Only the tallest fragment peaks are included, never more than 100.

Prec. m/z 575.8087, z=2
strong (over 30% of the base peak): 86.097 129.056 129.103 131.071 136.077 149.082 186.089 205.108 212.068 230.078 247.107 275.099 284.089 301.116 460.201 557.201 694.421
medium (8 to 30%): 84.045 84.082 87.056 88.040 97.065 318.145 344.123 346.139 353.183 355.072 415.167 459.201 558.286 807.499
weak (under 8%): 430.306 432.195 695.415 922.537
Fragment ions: 430.306 y4; 694.421 y6 +YT; 807.499 y7 +I; 922.537 y8 +D; 344.123 b3 +NND; 129.103 y1-18; 212.068 b2-17; 87.056 a1; 84.082 immonium K-17; 86.097 immonium L/I; 88.040 immonium D; 136.077 immonium Y
Potential peptides: {"NNDIYTGILK": "90%"}
Bond coverage: 4 of 9
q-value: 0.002
From protein: Nucleolar complex protein 2, putative (PF3D7_1340300, Q8IDT3)
Taxon: Plasmodium falciparum

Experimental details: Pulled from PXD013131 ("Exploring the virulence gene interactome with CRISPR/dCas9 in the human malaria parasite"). The sample was prepared from Plasmodium falciparum 3D7. Experimental condition: strain: 3D7. For digestion, trypsin was used. MS2 spectra: HCD, acquired on Q Exactive HF-X.